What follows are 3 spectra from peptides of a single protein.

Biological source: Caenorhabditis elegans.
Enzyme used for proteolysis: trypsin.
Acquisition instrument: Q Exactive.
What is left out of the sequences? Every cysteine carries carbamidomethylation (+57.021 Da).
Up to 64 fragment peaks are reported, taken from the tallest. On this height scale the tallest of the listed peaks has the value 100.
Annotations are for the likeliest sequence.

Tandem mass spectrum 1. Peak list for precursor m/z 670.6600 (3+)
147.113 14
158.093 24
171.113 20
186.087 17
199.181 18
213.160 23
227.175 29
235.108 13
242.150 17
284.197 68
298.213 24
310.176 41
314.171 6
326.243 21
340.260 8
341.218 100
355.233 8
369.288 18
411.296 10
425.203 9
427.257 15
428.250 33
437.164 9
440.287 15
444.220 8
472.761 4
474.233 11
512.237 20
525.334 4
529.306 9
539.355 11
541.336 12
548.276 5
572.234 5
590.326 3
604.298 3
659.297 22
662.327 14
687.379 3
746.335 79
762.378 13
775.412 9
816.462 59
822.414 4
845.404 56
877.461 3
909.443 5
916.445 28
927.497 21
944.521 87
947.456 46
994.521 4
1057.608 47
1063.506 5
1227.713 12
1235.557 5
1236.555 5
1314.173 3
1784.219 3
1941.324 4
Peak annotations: 147.113 y1 | 310.176 y2 | 425.203 y3 | 512.237 y4 | 659.297 y5 | 746.335 y6 | 845.404 y7 | 916.445 y8 | 1063.506 y9 | 1235.557 y11 | 186.087 b2 | 662.327 b6 | 775.412 b7 | 947.456 b9 | 474.233 b9^2 | 158.093 a2 | 437.164 SFSD internal | 1236.555 y11 13C
Ranked matches:
#1 NASKFNIGDFAVSFSDYK	99%
Likely interfering peptide: IGLIQFQISPPK (2+, m/z 670.90): 171.113 b2 | 284.197 b3 | 341.218 y3 | 428.250 y4 | 541.336 y5 | 816.462 y7 | 944.521 y8 | 1057.608 y9 | 1227.713 y11

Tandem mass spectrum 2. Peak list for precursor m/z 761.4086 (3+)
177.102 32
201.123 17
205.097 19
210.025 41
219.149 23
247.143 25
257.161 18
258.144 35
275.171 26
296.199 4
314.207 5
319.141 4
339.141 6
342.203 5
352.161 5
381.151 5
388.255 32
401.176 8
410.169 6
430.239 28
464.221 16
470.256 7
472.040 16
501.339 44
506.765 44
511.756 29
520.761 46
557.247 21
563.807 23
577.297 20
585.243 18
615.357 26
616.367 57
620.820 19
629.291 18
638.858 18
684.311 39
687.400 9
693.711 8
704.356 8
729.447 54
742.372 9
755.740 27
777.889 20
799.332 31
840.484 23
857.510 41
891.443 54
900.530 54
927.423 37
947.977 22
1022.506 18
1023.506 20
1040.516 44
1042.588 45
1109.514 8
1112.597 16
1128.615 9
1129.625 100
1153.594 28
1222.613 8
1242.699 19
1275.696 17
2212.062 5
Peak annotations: 275.171 y2 | 388.255 y3 | 501.339 y4 | 616.367 y5 | 729.447 y6 | 857.510 y7 | 1042.588 y9 | 1129.625 y10 | 1242.699 y11 | 205.097 b2 | 319.141 b3 | 585.243 b5 | 684.311 b6 | 799.332 b7 | 927.423 b8 | 464.221 b8^2 | 1040.516 b9 | 520.761 b9^2 | 1153.594 b10 | 577.297 b10^2 | 620.820 b11^2 | 891.443 b16^2 | 947.977 b17^2 | 257.161 y2-H2O | 258.144 y2-NH3 | 840.484 y7-NH3 | 1112.597 y10-NH3 | 1022.506 b9-H2O | 511.756 b9-H2O^2 | 1222.613 b11-H2O | 704.356 b13-H2O^2 | 177.102 a2 | 557.247 a5 | 755.740 prec-NH3^3 | 201.123 IS internal | 296.199 LIS-H2O internal | 314.207 LIS internal | 342.203 IDI internal | 352.161 HVD internal | 381.151 NEH internal | 401.176 SGQQ internal | 1023.506 b9-H2O 13C
Ranked matches:
#1 GFNEHVDKLISGQQIDILQK	99%

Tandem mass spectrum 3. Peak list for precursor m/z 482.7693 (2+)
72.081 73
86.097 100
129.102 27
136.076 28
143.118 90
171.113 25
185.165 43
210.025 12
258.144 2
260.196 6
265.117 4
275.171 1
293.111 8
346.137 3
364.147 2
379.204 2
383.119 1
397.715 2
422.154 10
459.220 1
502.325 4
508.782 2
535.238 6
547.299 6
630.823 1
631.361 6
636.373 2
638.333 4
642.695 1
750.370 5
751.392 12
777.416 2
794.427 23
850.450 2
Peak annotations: 260.196 y2 | 502.325 y4 | 631.361 y5 | 794.427 y6 | 397.715 y6^2 | 171.113 b2 | 129.102 y1-H2O | 777.416 y6-NH3 | 143.118 a2 | 265.117 YE-CO internal | 293.111 YE internal | 422.154 YEE internal | 535.238 YEEL internal | 72.081 Imm-V | 86.097 Imm-L/I | 136.076 Imm-Y
Ranked matches:
#1 AVYEELLK	99%

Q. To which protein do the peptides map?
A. E1 ubiquitin-activating enzyme (uba-1, Q27481).

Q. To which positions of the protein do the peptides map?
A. NASKFNIGDFAVSFSDYK (323-340), GFNEHVDKLISGQQIDILQK (721-740), AVYEELLK (1073-1080).

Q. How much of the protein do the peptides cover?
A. The peptides cover 46 of the 1113 residues, i.e. 4%.